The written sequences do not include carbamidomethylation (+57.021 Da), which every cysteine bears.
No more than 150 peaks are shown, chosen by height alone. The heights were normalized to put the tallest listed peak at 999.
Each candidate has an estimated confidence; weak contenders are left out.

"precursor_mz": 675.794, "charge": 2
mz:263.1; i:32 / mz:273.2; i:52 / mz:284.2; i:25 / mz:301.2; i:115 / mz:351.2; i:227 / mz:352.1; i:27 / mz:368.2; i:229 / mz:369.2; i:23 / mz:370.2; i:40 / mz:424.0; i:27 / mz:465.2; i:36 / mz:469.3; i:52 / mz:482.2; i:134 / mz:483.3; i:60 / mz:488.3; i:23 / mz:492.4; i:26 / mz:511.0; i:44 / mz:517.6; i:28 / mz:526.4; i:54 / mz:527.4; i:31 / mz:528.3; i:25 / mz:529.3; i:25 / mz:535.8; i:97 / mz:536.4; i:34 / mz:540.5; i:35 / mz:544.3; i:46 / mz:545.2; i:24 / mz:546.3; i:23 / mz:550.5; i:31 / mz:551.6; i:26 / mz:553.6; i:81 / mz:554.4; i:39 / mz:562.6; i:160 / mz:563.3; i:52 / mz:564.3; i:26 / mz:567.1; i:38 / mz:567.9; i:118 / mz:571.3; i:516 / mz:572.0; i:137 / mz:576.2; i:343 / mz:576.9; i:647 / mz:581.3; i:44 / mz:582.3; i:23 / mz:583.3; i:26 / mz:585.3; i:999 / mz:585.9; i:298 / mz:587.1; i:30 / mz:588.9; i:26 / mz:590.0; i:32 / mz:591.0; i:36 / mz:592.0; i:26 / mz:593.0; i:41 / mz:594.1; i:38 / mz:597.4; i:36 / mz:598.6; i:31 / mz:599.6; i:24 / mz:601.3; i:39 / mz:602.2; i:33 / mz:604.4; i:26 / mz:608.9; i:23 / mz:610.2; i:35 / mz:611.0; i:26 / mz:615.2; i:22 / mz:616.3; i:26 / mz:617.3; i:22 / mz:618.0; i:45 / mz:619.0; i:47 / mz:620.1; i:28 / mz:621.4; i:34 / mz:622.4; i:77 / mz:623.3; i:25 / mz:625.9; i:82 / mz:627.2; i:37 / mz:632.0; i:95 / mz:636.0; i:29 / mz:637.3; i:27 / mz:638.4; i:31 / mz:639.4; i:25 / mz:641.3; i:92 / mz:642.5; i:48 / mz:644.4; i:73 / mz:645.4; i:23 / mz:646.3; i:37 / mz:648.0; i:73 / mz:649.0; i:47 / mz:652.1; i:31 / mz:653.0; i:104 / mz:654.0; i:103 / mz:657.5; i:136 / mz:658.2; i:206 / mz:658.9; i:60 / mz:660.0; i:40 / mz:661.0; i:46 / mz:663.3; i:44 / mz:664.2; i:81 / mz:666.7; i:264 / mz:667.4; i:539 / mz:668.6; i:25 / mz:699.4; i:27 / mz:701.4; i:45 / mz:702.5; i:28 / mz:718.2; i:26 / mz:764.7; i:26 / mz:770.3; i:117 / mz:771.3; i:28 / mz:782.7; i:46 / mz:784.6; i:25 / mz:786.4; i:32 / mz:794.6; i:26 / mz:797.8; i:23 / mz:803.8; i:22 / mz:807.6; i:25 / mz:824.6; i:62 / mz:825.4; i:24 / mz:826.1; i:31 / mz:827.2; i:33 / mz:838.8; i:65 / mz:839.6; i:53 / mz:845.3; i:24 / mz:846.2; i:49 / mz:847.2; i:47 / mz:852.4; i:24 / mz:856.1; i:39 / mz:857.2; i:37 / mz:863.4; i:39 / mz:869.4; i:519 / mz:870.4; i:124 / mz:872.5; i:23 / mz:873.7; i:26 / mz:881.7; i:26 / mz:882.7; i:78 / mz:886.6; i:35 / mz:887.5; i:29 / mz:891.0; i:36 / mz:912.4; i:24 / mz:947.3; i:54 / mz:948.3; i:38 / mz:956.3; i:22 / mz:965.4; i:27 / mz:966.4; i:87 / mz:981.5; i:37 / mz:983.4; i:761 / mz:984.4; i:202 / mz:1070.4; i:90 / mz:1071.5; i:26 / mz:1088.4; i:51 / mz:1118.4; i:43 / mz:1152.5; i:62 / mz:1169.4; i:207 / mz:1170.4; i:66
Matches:
1. TMHVGDEVNWY (confidence 99%)
Calculated monoisotopic mass: 1349.5710 Da
Matched intensity: 36%
Bonds covered: 7 of 10
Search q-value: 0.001
Taxon: Homo sapiens
Neutral mass: 1349.573 Da
Matched peaks: y_2 (368.2), y_3 (482.2), y_4 (581.3), y_8 (981.5), b_3 (370.2), b_4 (469.3), b_6 (641.3), b_7 (770.3), b_8 (869.4), b_9 (983.4), b_10 (1169.4), b_10(2+) (585.3), y_2-17 (351.2), y_3-17 (465.2), b_9-18 (965.4), b_9-17 (966.4), b_10-17 (1152.5), p-18(2+) (666.7), y_2 M+1 (369.2), b_7 M+1 (771.3), b_8 M+1 (870.4), b_9 M+1 (984.4), b_10 M+1 (1170.4)

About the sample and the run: Origin (species): Homo sapiens. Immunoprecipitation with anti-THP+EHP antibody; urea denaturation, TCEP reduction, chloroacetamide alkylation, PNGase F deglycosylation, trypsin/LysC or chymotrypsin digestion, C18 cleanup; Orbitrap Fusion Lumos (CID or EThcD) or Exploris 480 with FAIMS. enzyme=chymotrypsin. Tandem mass spectra were obtained by CID. Fragment tolerance: 0.5 m/z.